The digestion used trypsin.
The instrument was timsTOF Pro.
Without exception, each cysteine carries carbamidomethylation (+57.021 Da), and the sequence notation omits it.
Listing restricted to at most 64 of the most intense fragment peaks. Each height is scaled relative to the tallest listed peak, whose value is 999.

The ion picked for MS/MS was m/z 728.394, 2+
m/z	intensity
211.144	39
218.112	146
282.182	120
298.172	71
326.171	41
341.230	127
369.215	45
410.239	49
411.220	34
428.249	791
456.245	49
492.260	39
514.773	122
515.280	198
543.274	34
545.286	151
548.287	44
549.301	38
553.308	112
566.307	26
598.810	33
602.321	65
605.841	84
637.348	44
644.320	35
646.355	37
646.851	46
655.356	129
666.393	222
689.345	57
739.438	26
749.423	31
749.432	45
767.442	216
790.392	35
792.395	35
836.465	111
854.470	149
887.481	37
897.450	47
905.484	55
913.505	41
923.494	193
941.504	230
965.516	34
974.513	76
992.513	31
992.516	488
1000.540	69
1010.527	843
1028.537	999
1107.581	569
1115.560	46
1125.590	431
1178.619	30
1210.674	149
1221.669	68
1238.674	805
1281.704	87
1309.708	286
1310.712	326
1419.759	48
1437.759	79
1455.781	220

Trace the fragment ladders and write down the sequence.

The precursor has m/z 728.394 and charge 2+, which gives a neutral mass of 1454.773 Da.

Series: y; read from: C-terminus; start: water plus a proton (19.018):
y2 218.112: +199.094 = perhaps A + Q (order unknown)
y4 428.249: +210.137 = perhaps L/I + P (order unknown)
y5 515.280: +87.031 = S
y7 689.345: +174.065 = a mass that would fit S + S
y8 790.392: +101.047 = T
y? 1115.560: +325.168 = an unread stretch
Taking the last y ion from MH+ leaves 340.22 = an unread stretch

Stepping through the b ions from the N-terminus, beginning from a proton (1.007):
b? 341.230: +340.223 = an unread stretch
b? 553.308: +212.078 = perhaps D + P (order unknown)
b? 666.393: +113.085 = L/I
b? 767.442: +101.049 = T
b? 854.470: +87.028 = S
b? 941.504: +87.034 = S
b? 1028.537: +87.033 = S
b? 1125.590: +97.053 = P
b? 1238.674: +113.084 = L/I
b? 1309.708: +71.034 = A
From the last b ion to the whole peptide (MH+ - H2O): 128.06 = Q

From these steps alone: [340.223][212.078]LTSSSPLAQ. Leu and Ile weigh the same, so both are written L.

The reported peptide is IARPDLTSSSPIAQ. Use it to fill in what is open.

- IAR: calculated 340.222, observed 340.223
- PD: calculated 212.080, observed 212.078
Whole peptide: calculated 1454.773 Da, measured 1454.773.

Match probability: 99%
Fragment annotation: 211.144: internal PI, 218.112: y2, 282.182: internal PIA, 326.171: internal PDL, 341.230: b3, 369.215: internal SPIA, 410.239: y4-H2O, 411.220: y4-NH3, 428.249: y4, 514.773: b10^2, 515.280: y5, 553.308: b5, 646.355: b13-H2O^2, 646.851: b13-NH3^2, 655.356: b13^2, 666.393: b6, 689.345: y7, 749.432: b7-H2O, 767.442: b7, 790.392: y8, 836.465: b8-H2O, 854.470: b8, 913.505: a9, 923.494: b9-H2O, 941.504: b9, 1000.540: a10, 1010.527: b10-H2O, 1028.537: b10, 1107.581: b11-H2O, 1115.560: y11, 1125.590: b11, 1210.674: a12, 1238.674: b12, 1309.708: b13, 1310.712: b13 isotope, 1455.781: precursor